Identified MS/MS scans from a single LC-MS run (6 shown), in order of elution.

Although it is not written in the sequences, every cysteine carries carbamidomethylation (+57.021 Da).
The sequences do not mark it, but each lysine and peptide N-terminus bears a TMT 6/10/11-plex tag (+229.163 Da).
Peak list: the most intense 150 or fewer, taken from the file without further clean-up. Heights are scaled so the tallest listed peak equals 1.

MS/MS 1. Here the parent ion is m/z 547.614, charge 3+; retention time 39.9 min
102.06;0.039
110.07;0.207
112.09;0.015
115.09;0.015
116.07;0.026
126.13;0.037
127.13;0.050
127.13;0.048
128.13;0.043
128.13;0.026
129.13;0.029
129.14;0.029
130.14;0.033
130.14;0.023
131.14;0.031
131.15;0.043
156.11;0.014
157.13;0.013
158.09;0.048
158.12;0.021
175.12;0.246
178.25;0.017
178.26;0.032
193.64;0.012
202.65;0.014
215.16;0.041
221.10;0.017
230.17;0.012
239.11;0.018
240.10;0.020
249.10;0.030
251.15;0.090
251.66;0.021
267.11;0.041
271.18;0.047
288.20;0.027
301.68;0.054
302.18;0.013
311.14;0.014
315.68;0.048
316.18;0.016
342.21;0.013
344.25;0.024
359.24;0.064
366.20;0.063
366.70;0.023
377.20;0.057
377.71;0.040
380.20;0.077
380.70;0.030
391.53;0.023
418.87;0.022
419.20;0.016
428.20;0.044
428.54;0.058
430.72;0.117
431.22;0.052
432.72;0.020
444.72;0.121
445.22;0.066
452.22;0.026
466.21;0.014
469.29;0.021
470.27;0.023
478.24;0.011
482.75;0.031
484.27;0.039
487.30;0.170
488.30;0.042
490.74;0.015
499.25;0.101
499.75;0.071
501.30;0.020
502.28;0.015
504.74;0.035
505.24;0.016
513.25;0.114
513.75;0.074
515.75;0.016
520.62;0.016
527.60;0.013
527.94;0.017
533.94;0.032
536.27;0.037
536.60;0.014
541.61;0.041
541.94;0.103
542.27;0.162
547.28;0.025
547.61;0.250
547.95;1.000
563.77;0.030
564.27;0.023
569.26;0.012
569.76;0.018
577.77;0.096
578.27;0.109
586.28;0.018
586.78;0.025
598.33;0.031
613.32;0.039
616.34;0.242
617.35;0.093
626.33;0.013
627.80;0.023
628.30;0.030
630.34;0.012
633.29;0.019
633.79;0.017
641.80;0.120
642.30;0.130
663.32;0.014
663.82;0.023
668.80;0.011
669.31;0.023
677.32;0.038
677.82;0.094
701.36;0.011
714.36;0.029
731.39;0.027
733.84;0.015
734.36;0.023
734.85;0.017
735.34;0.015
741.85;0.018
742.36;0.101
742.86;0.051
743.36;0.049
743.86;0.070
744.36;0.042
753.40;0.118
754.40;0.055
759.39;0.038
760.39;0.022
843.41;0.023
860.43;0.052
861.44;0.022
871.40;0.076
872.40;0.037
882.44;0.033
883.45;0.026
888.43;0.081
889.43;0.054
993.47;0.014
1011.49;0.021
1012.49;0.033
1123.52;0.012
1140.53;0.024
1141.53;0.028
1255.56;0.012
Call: RDEEEHEQALR (99%)
Share of listed intensity explained: 63%
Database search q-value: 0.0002
Source protein: Rubrerythrin diiron-binding domain-containing protein (Dhaf_1750, B8FPY2)
Position in protein: 43-53
Precursor neutral mass: 1639.820 Da
Assigned peaks:
- 102.06: immonium E
- 110.07: immonium H
- 112.09: immonium R-NH3
- 126.13: tag reporter
- 127.13: tag reporter
- 127.13: tag reporter
- 128.13: tag reporter
- 128.13: tag reporter
- 129.13: tag reporter
- 129.14: tag reporter
- 130.14: tag reporter
- 130.14: tag reporter
- 131.14: tag reporter
- 131.15: tag reporter
- 158.09: y1-NH3
- 175.12: y1
- 193.64: b1++
- 230.17: cleaved tag
- 239.11: int(EH-CO)
- 249.10: int(EH-H2O)
- 251.15: b2++
- 251.66: b2++ isotope
- 267.11: int(EH)
- 271.18: y2-NH3
- 288.20: y2
- 315.68: b3++
- 316.18: b3++ isotope
- 342.21: y3-NH3
- 359.24: y3
- 377.20: y6++
- 377.71: y6++ isotope
- 380.20: b4++
- 380.70: b4++ isotope
- 432.72: y7-H2O++
- 444.72: b5++
- 445.22: b5++ isotope
- 466.21: int(HEQA)
- 469.29: y4-H2O
- 470.27: y4-NH3
- 484.27: b2-NH3
- 487.30: y4
- 488.30: y4 isotope
- 501.30: b2
- 504.74: b6-NH3++
- 505.24: b6-NH3++ isotope
- 513.25: b6++
- 513.75: b6++ isotope
- 541.61: precursor-H2O+++
- 541.94: precursor-NH3+++
- 542.27: precursor-NH3+++ isotope
- 547.61: precursor+++
- 569.26: b7-NH3++
- 577.77: b7++
- 578.27: b7++ isotope
- 598.33: y5-H2O
- 613.32: b3-NH3
- 616.34: y5
- 617.35: y5 isotope
- 630.34: b3
- 633.29: b8-NH3++
- 633.79: b8-NH3++ isotope
- 641.80: b8++
- 642.30: b8++ isotope
- 668.80: b9-NH3++
- 677.32: b9++
- 731.39: a4
- 742.36: b4-NH3
- 743.36: b4-NH3 isotope
- 744.36: b4-NH3 2nd isotope
- 753.40: y6
- 754.40: y6 isotope
- 759.39: b4
- 760.39: b4 isotope
- 860.43: a5
- 861.44: a5 isotope
- 871.40: b5-NH3
- 872.40: b5-NH3 isotope
- 882.44: y7
- 883.45: y7 isotope
- 888.43: b5
- 889.43: b5 isotope
- 993.47: y8-H2O
- 1011.49: y8
- 1140.53: y9
- 1141.53: y9 isotope
- 1255.56: y10

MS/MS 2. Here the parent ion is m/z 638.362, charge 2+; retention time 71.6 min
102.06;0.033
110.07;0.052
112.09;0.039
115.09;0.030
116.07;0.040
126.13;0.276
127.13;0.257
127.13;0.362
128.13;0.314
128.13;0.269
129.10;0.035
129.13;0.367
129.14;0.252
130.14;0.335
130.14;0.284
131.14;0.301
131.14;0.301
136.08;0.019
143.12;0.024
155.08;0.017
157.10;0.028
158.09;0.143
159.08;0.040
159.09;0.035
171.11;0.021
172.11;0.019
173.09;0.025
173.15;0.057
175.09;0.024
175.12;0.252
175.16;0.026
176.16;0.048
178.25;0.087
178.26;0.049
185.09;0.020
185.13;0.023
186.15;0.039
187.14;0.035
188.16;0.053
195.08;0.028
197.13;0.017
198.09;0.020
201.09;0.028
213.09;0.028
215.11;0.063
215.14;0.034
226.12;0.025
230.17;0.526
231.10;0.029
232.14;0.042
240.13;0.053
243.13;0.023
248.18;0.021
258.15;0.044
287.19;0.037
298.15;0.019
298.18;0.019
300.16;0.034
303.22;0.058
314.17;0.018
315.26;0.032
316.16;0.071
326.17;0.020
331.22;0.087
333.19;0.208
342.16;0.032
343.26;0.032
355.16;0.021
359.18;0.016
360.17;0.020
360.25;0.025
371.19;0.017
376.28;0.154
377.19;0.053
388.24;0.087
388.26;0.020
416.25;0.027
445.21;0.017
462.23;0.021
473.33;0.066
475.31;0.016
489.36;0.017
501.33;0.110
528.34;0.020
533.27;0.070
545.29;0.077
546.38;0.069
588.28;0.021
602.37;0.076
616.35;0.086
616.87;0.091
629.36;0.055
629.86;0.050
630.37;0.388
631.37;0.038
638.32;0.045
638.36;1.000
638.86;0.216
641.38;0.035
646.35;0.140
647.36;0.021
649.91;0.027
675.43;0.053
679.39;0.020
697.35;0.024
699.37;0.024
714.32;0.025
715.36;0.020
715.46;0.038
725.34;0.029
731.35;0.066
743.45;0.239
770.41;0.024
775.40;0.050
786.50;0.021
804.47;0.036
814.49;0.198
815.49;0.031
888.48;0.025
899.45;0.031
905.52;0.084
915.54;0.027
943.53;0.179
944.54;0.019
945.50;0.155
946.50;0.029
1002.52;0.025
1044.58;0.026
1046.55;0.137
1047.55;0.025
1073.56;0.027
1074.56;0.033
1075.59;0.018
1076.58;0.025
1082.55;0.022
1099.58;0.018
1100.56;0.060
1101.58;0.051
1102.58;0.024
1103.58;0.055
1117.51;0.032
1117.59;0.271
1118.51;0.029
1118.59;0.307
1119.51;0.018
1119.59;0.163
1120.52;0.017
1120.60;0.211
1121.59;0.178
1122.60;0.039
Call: TGLELAETGR (99%)
Share of listed intensity explained: 65%
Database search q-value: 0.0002
Source protein: Stage 0 sporulation protein A homolog (Dhaf_2231, B8FSQ3)
Position in protein: 37-46
Precursor neutral mass: 1274.709 Da
Assigned peaks:
- 102.06: immonium E
- 112.09: immonium R-NH3
- 126.13: tag reporter
- 127.13: tag reporter
- 127.13: tag reporter
- 128.13: tag reporter
- 128.13: tag reporter
- 129.13: tag reporter
- 129.14: tag reporter
- 130.14: tag reporter
- 130.14: tag reporter
- 131.14: tag reporter
- 131.14: tag reporter
- 158.09: y1-NH3
- 175.12: y1
- 215.11: y2-NH3
- 230.17: cleaved tag
- 232.14: y2
- 300.16: int(GLE)
- 303.22: a1
- 314.17: int(ELA)
- 316.16: y3-NH3
- 331.22: b1
- 333.19: y3
- 360.25: a2
- 388.24: b2
- 445.21: y4-NH3
- 462.23: y4
- 473.33: a3
- 501.33: b3
- 533.27: y5
- 602.37: a4
- 629.36: precursor-H2O++
- 629.86: precursor-H2O++ isotope
- 630.37: b4
- 631.37: b4 isotope
- 638.36: precursor++
- 638.86: precursor++ isotope
- 646.35: y6
- 647.36: y6 isotope
- 715.46: a5
- 743.45: b5
- 775.40: y7
- 786.50: a6
- 814.49: b6
- 815.49: b6 isotope
- 888.48: y8
- 915.54: a7
- 943.53: b7
- 944.54: b7 isotope
- 945.50: y9
- 946.50: y9 isotope
- 1044.58: b8

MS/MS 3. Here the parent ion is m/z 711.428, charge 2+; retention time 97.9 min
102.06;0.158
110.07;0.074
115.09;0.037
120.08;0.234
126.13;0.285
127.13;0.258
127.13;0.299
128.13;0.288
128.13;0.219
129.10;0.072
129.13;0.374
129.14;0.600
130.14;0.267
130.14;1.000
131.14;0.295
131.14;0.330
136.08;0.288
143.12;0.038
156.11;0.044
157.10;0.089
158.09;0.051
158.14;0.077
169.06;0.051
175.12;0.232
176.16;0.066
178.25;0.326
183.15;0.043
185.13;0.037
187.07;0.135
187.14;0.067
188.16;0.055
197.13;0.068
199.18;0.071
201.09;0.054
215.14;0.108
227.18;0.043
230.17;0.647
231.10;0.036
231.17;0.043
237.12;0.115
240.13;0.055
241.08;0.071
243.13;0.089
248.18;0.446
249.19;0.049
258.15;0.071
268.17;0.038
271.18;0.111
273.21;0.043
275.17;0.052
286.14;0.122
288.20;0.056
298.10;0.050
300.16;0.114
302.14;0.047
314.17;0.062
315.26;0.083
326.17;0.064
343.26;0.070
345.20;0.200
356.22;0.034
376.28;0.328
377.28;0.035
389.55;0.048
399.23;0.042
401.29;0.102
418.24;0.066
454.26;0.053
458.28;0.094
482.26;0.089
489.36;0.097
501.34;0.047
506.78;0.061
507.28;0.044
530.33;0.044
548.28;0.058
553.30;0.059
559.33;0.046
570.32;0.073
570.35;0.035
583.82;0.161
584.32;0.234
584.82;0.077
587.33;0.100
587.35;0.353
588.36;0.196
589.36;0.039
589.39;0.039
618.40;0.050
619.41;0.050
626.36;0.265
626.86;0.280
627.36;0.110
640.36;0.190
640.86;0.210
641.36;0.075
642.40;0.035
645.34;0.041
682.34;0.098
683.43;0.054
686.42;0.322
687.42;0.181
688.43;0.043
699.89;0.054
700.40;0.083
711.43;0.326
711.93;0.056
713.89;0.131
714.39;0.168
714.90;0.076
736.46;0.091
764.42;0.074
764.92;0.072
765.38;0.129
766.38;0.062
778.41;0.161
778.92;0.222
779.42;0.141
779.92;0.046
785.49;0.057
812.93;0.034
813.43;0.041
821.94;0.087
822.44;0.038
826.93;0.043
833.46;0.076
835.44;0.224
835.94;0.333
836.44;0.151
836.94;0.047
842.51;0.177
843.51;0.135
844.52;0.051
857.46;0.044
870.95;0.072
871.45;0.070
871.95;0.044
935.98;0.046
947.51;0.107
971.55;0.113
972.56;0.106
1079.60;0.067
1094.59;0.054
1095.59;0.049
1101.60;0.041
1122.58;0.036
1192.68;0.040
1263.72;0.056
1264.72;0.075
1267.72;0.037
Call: IDEVFNVK (90%)
Share of listed intensity explained: 37%
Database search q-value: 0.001
Source protein: Stage 0 sporulation protein A homolog (Dhaf_2231, B8FSQ3)
Position in protein: 203-210
Precursor neutral mass: 1420.841 Da
Assigned peaks:
- 102.06: immonium E
- 120.08: immonium F
- 126.13: tag reporter
- 127.13: tag reporter
- 127.13: tag reporter
- 128.13: tag reporter
- 128.13: tag reporter
- 129.13: tag reporter
- 129.14: tag reporter
- 130.14: tag reporter
- 130.14: tag reporter
- 131.14: tag reporter
- 131.14: tag reporter
- 230.17: cleaved tag
- 231.17: cleaved tag isotope
- 315.26: a1
- 343.26: b1
- 376.28: y1
- 377.28: y1 isotope
- 458.28: b2
- 559.33: a3
- 587.33: b3
- 589.39: y3
- 711.43: precursor++
- 711.93: precursor++ isotope
- 736.46: y4
- 833.46: b5
- 947.51: b6
- 1079.60: y7

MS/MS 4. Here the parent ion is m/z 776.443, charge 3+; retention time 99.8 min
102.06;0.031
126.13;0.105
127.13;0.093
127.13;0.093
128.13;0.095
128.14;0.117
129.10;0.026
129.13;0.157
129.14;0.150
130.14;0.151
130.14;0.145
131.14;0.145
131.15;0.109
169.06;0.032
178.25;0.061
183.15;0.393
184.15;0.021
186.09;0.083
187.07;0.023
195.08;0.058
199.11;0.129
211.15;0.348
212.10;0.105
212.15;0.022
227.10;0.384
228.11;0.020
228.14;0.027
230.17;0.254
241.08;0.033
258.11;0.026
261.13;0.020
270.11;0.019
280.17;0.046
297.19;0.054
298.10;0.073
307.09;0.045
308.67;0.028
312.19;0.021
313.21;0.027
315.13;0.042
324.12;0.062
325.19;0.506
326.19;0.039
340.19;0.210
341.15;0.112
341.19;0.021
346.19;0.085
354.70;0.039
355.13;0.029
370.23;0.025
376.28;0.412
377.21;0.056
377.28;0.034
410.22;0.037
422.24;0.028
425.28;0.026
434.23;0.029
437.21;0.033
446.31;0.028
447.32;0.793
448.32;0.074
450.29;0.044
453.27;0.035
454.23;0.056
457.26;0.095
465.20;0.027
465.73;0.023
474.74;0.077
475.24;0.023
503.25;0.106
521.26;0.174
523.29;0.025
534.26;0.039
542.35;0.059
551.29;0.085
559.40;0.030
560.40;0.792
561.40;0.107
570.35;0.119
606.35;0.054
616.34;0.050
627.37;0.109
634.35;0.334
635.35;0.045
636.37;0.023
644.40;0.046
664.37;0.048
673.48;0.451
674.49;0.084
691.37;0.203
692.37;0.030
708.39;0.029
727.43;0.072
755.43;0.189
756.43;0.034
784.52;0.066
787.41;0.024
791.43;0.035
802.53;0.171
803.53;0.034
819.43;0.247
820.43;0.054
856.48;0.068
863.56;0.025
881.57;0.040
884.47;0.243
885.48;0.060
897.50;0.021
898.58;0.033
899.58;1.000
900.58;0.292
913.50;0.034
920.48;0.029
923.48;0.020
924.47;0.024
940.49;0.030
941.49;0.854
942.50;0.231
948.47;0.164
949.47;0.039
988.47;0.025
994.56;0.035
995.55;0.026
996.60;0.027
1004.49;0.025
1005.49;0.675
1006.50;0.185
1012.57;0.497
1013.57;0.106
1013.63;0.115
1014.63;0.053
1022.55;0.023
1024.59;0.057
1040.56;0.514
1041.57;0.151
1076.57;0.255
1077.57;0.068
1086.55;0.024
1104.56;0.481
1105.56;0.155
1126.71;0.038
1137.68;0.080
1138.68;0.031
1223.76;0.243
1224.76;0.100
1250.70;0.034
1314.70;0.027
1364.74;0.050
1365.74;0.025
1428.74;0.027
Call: M(+15.99)GSLGQEGVPLNPEIIAK (99%)
Share of listed intensity explained: 86%
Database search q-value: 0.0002
Source protein: Radical SAM domain protein (Dhaf_4919, B8G0H7)
Position in protein: 397-414
Precursor neutral mass: 2326.307 Da
Assigned peaks:
- 102.06: immonium E
- 126.13: tag reporter
- 127.13: tag reporter
- 127.13: tag reporter
- 128.13: tag reporter
- 128.14: tag reporter
- 129.13: tag reporter
- 129.14: tag reporter
- 130.14: tag reporter
- 130.14: tag reporter
- 131.14: tag reporter
- 131.15: tag reporter
- 169.06: int(EG-H2O)
- 183.15: int(PL-CO)
- 184.15: int(PL-CO) isotope
- 186.09: int(GQ)
- 187.07: int(EG)
- 199.11: int(PE-CO)
- 211.15: int(PL)
- 212.10: int(NP)
- 212.15: int(PL) isotope
- 227.10: int(PE)
- 228.11: int(PE) isotope
- 228.14: int(LN)
- 230.17: cleaved tag
- 258.11: int(QE)
- 315.13: int(GQE)
- 325.19: int(PLN)
- 326.19: int(PLN) isotope
- 340.19: int(PEI)
- 341.15: int(NPE)
- 341.19: int(PEI) isotope
- 370.23: b2-CH4SO
- 376.28: y1
- 377.21: b1
- 377.28: y1 isotope
- 422.24: int(PLNP)
- 434.23: b2
- 447.32: y2
- 448.32: y2 isotope
- 450.29: y6++
- 453.27: int(PEII)
- 454.23: int(LNPE)
- 457.26: b3-CH4SO
- 503.25: b3-H2O
- 521.26: b3
- 551.29: int(PLNPE)
- 560.40: y3
- 561.40: y3 isotope
- 570.35: b4-CH4SO
- 606.35: a4
- 616.34: b4-H2O
- 627.37: b5-CH4SO
- 634.35: b4
- 635.35: b4 isotope
- 664.37: int(PLNPEI)
- 673.48: y4
- 674.49: y4 isotope
- 691.37: b5
- 692.37: b5 isotope
- 755.43: b6-CH4SO
- 756.43: b6-CH4SO isotope
- 784.52: y5-H2O
- 791.43: a6
- 802.53: y5
- 803.53: y5 isotope
- 819.43: b6
- 820.43: b6 isotope
- 881.57: y6-H2O
- 884.47: b7-CH4SO
- 885.48: b7-CH4SO isotope
- 899.58: y6
- 900.58: y6 isotope
- 920.48: a7
- 941.49: b8-CH4SO
- 942.50: b8-CH4SO isotope
- 948.47: b7
- 949.47: b7 isotope
- 988.47: b8-NH3
- 996.60: y7-NH3
- 1005.49: b8
- 1006.50: b8 isotope
- 1013.63: y7
- 1014.63: y7 isotope
- 1040.56: b9-CH4SO
- 1041.57: b9-CH4SO isotope
- 1076.57: a9
- 1077.57: a9 isotope
- 1086.55: b9-H2O
- 1104.56: b9
- 1105.56: b9 isotope
- 1126.71: y8
- 1223.76: y9
- 1224.76: y9 isotope
- 1250.70: b11-CH4SO
- 1314.70: b11
- 1364.74: b12-CH4SO
- 1365.74: b12-CH4SO isotope
- 1428.74: b12

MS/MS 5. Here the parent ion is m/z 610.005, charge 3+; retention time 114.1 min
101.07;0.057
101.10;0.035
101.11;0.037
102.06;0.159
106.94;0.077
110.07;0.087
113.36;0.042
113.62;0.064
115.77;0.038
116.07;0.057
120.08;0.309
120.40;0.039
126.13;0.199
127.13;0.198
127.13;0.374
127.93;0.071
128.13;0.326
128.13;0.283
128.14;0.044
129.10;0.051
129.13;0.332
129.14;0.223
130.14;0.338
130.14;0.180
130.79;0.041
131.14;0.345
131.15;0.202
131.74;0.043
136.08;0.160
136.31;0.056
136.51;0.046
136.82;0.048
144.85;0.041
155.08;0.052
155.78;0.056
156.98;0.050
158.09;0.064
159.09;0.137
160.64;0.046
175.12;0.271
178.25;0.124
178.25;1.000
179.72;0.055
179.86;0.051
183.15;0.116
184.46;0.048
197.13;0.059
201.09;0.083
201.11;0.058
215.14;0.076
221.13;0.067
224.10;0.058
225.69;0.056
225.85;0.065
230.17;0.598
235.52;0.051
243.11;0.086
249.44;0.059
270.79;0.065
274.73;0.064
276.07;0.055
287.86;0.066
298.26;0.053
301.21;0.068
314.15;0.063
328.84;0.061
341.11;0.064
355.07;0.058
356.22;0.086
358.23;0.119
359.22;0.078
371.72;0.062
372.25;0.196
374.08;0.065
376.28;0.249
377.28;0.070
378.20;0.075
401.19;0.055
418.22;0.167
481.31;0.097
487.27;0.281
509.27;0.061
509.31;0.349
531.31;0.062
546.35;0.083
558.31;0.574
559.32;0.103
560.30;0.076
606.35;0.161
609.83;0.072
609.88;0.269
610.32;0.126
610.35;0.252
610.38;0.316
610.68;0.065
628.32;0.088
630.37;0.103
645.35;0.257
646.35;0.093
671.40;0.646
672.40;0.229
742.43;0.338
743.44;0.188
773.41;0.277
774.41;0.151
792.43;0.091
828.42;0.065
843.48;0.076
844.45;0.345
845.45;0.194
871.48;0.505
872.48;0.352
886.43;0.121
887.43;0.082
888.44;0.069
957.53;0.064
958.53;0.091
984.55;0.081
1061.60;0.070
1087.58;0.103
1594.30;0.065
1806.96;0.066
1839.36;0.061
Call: QEAIAELAQNLGWR (99%)
Share of listed intensity explained: 55%
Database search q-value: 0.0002
Source protein: DNA mismatch repair protein MutS domain protein (Dhaf_3595, B8FQS5)
Position in protein: 165-178
Precursor neutral mass: 1826.993 Da
Assigned peaks:
- 101.07: immonium Q
- 102.06: immonium E
- 126.13: tag reporter
- 127.13: tag reporter
- 127.13: tag reporter
- 128.13: tag reporter
- 128.13: tag reporter
- 128.14: tag reporter
- 129.13: tag reporter
- 129.14: tag reporter
- 130.14: tag reporter
- 130.14: tag reporter
- 131.14: tag reporter
- 131.15: tag reporter
- 158.09: y1-NH3
- 159.09: immonium W
- 175.12: y1
- 230.17: cleaved tag
- 314.15: int(AQN)
- 358.23: b1
- 401.19: y3-NH3
- 418.22: y3
- 487.27: b2
- 531.31: y4
- 558.31: b3
- 559.32: b3 isotope
- 628.32: y5-NH3
- 645.35: y5
- 646.35: y5 isotope
- 671.40: b4
- 672.40: b4 isotope
- 742.43: b5
- 743.44: b5 isotope
- 773.41: y6
- 774.41: y6 isotope
- 843.48: a6
- 844.45: y7
- 845.45: y7 isotope
- 871.48: b6
- 872.48: b6 isotope
- 957.53: y8
- 984.55: b7

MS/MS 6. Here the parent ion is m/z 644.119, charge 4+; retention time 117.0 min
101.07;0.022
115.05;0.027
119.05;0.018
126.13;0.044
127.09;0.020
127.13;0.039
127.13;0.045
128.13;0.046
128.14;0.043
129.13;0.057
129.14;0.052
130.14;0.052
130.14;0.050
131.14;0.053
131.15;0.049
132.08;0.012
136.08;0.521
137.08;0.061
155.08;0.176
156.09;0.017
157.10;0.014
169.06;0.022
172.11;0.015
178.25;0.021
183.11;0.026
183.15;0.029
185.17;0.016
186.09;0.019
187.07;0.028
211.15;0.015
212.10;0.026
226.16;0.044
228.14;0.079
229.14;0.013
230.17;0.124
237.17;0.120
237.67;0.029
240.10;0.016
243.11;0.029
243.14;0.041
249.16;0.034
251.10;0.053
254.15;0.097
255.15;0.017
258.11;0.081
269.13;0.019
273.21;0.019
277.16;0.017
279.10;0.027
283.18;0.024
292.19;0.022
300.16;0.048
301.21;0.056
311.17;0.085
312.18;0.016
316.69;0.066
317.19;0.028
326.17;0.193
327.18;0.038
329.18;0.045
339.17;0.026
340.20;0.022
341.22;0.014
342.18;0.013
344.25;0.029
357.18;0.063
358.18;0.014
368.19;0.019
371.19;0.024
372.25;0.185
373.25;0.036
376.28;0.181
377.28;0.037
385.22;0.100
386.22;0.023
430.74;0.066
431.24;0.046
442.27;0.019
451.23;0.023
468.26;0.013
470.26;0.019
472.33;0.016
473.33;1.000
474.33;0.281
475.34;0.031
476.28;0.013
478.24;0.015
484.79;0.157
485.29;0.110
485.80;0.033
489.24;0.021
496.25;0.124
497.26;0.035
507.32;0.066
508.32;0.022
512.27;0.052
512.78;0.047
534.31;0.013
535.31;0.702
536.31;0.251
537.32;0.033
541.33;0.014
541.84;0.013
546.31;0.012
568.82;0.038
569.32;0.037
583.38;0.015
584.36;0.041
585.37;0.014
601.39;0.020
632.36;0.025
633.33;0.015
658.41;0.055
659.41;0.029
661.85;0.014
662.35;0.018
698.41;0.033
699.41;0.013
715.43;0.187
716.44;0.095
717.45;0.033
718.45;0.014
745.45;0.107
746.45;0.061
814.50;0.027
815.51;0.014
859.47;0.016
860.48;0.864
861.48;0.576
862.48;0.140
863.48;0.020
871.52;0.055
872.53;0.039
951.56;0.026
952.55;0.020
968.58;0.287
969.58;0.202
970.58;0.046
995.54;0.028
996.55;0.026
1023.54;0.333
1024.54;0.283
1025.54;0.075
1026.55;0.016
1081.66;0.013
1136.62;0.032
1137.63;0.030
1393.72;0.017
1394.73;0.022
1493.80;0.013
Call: AAYPIDYIEGAVIPGVGGQPK (99%)
Share of listed intensity explained: 91%
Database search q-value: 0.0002
Source protein: Phosphoenolpyruvate carboxykinase (ATP) (pckA, B8FZX0)
Position in protein: 306-326
Precursor neutral mass: 2572.447 Da
Assigned peaks:
- 101.07: immonium Q
- 115.05: int(GG)
- 126.13: tag reporter
- 127.09: int(PG-CO)
- 127.13: tag reporter
- 127.13: tag reporter
- 128.13: tag reporter
- 128.14: tag reporter
- 129.13: tag reporter
- 129.14: tag reporter
- 130.14: tag reporter
- 130.14: tag reporter
- 131.14: tag reporter
- 131.15: tag reporter
- 136.08: immonium Y
- 137.08: immonium Y isotope
- 155.08: int(PG)
- 156.09: int(PG) isotope
- 157.10: int(GV)
- 169.06: int(EG-H2O)
- 183.15: int(PI-CO)
- 186.09: int(GQ)
- 187.07: int(EG)
- 211.15: int(PI)
- 228.14: int(GAV)
- 229.14: int(GAV) isotope
- 230.17: cleaved tag
- 237.17: y2++
- 237.67: y2++ isotope
- 240.10: int(EGA-H2O)
- 243.11: int(GGQ)
- 243.14: int(IE)
- 249.16: int(YI-CO)
- 251.10: int(DY-CO)
- 254.15: int(PGV)
- 255.15: int(PGV) isotope
- 258.11: int(EGA)
- 273.21: a1
- 277.16: int(YI)
- 279.10: int(DY)
- 300.16: int(IEG)
- 301.21: b1
- 311.17: int(PGVG)
- 312.18: int(PGVG) isotope
- 326.17: int(PID)
- 327.18: int(PID) isotope
- 341.22: int(GAVI)
- 342.18: int(VGGQ)
- 344.25: a2
- 357.18: int(EGAV)
- 358.18: int(EGAV) isotope
- 368.19: int(PGVGG)
- 371.19: int(IEGA)
- 372.25: b2
- 373.25: b2 isotope
- 376.28: y1
- 377.28: y1 isotope
- 473.33: y2
- 474.33: y2 isotope
- 475.34: y2 2nd isotope
- 476.28: y8-NH3++
- 484.79: y8++
- 485.29: y8++ isotope
- 485.80: y8++ 2nd isotope
- 489.24: int(YPID)
- 496.25: int(PGVGGQ)
- 497.26: int(PGVGGQ) isotope
- 507.32: a3
- 508.32: a3 isotope
- 535.31: b3
- 536.31: b3 isotope
- 537.32: b3 2nd isotope
- 541.33: y9++
- 541.84: y9++ isotope
- 583.38: y3-H2O
- 584.36: y3-NH3
- 585.37: y3-NH3 isotope
- 601.39: y3
- 632.36: b4
- 658.41: y4
- 659.41: y4 isotope
- 698.41: y5-NH3
- 699.41: y5-NH3 isotope
- 715.43: y5
- 716.44: y5 isotope
- 717.45: a5
- 718.45: a5 isotope
- 745.45: b5
- 746.45: b5 isotope
- 814.50: y6
- 815.51: y6 isotope
- 860.48: b6
- 861.48: b6 isotope
- 862.48: b6 2nd isotope
- 863.48: b6 3rd isotope
- 871.52: y7
- 872.53: y7 isotope
- 951.56: y8-NH3
- 952.55: y8-NH3 isotope
- 968.58: y8
- 969.58: y8 isotope
- 970.58: y8 2nd isotope
- 995.54: a7
- 996.55: a7 isotope
- 1023.54: b7
- 1024.54: b7 isotope
- 1025.54: b7 2nd isotope
- 1026.55: b7 3rd isotope
- 1081.66: y9
- 1136.62: b8
- 1137.63: b8 isotope
- 1393.72: b11
- 1394.73: b11 isotope

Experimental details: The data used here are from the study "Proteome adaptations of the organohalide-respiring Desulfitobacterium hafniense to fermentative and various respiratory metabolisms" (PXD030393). The material is from Desulfitobacterium hafniense DCB-2. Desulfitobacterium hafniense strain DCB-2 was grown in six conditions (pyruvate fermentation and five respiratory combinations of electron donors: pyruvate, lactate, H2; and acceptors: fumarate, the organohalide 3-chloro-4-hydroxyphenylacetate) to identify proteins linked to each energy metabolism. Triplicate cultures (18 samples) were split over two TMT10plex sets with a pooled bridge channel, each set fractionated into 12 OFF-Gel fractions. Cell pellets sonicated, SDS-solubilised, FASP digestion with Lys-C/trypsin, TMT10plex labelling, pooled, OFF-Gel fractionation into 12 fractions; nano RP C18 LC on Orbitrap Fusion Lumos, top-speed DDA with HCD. Sample conditions: strain: DCB-2; material: cells; extract: OFF-Gel peptide fraction; fraction: 02. Proteins were digested with trypsin. Fragmentation by HCD; spectra measured on Orbitrap Fusion Lumos.